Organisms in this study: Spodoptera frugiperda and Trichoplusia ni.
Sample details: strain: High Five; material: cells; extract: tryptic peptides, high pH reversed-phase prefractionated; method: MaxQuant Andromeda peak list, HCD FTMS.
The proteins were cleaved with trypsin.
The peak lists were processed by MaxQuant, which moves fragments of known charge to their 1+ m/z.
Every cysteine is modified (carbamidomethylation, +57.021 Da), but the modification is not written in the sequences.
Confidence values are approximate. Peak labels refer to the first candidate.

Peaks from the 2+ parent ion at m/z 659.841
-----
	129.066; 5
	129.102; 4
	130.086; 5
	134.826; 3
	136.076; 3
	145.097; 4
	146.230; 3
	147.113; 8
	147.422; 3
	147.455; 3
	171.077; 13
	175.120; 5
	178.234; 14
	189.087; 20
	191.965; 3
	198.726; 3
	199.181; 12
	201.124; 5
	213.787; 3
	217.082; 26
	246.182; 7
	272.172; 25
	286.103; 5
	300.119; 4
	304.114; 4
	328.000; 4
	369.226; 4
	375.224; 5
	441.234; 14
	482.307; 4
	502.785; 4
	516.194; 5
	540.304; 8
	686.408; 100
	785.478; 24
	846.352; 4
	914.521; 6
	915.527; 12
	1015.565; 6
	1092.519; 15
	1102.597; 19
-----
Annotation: 147.113 y1 +K, 246.182 y2 +V, 375.224 y3 +E, 686.408 y6 +PTI, 785.478 y7 +V, 914.521 y8 +E, 1015.565 y9 +T, 1102.597 y10 +S, 217.082 b2 +TD, 304.114 b3 +S, 129.102 y1-H2O, 130.086 y1-NH3, 286.103 b3-H2O, 516.194 b5-H2O, 189.087 a2, 441.234 internal PTIE, 540.304 internal PTIEV
Best hit: TDSTEVPTIEVK (prob. 99%)
PTMs: none | Formula: C56H95N13O23 | Calculated mass: 1317.6664 Da | Intensity explained: 63% | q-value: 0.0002 | Protein match: Uncharacterized protein LOC113509036 (LOC113509036, A0A7E5X5Z6) | Location: 129-140 | Neutral mass: 1317.667 Da